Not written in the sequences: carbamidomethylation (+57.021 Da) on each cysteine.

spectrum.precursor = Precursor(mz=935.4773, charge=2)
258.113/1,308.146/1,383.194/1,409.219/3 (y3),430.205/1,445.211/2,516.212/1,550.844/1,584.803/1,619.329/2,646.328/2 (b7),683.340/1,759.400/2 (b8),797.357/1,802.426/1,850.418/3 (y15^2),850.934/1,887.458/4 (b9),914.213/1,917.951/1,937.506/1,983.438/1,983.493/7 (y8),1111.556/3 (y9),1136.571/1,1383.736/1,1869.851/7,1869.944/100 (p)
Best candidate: AVAFGEALQPSFKDYAR
Est. probability: 90%
Next best: -
Intensity explained: 80%; Cleavages seen: 5 of 16; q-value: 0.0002; Protein match: Serine hydroxymethyltransferase (glyA, Q9A8J6); Order not fixed by the main ion series: A1-V2, A3-A7, P10-D14, Y15-R17

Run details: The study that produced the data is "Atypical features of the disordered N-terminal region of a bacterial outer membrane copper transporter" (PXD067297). The sample is from Caulobacter vibrioides NA1000. Conditions of this sample: strain: NA1000; medium: PYE. The protein sample was treated with trypsin for digestion. Note that the instrument was timsTOF Pro.